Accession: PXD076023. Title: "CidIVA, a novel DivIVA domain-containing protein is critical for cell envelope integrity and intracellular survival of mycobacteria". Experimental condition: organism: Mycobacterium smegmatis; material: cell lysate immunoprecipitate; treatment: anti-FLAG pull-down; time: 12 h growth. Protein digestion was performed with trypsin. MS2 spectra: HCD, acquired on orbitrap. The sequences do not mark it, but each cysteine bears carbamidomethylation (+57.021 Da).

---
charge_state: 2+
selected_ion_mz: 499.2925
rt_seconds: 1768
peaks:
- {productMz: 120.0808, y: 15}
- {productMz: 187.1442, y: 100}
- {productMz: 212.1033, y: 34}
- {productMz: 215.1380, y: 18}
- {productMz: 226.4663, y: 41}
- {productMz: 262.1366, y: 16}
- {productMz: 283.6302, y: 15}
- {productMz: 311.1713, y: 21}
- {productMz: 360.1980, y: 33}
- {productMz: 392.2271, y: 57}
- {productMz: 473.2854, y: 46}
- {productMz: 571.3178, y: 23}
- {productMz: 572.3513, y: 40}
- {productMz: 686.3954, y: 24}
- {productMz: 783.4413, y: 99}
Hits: {"TIPNVLANR": "99%"}
Modified residues: none; Theoretical neutral mass: 996.5716 Da; Precursor mass error: -1.2 ppm; Intensity explained: 81%; Backbone bonds with an ion: 5 of 8
Marked peaks: a2+ 187.1442 | y7+ 783.4413 | y7++ 392.2271 | y4+ 473.2854 | y5+ 572.3513 | internal PN 212.1033 | y3+ 360.1980 | y6+ 686.3954 | internal PNV 311.1713 | b2+ 215.1380